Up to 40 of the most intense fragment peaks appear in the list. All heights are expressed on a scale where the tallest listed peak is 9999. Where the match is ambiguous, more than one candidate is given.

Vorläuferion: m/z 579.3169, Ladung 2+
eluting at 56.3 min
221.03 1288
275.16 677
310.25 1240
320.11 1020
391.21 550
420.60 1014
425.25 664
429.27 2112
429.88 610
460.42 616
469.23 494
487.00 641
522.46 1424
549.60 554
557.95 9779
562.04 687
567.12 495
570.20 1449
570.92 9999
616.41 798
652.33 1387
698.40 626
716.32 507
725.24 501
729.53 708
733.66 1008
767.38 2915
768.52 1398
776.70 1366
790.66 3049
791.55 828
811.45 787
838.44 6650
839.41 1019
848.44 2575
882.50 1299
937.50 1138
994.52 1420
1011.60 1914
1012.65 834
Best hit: (+43.01)-AADQLRIAEK
ID confidence: high, 90%
Competing matches: none found
Modifications: carbamylation on the N-terminus | Chemical formula: C48H84N16O17 | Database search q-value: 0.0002 | From protein: Para-nitrobenzyl esterase (pnbA, P37967) | Organism: Bacillus subtilis | Neutral mass: 1156.619 Da | Order not shown by the fragments: D3-Q4
Identified fragments: y4 460.42, y5 +R 616.41, y6 +L 729.53, y8++ +DQ 487.00, y9++ +A 522.46, b4 429.27, b6 +LR 698.40, b7 +I 811.45, b8 +A 882.50, b9 +E 1011.60, b9-NH3 994.52, prec-H2O++ 570.20, b9 M+1 1012.65

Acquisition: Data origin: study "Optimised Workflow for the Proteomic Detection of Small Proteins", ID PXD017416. Biological source: Bacillus subtilis subsp. subtilis str. 168. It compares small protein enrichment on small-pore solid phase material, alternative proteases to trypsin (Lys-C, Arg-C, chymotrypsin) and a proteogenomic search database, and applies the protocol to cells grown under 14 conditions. The sample: strain: 168 trp+; material: cells; extract: Lys-C digest; method: LTQ Orbitrap Elite, CID. Proteins were subjected to digestion with trypsin. Fragmentation type: CID. The fragment scans are low resolution (about ±0.5 m/z).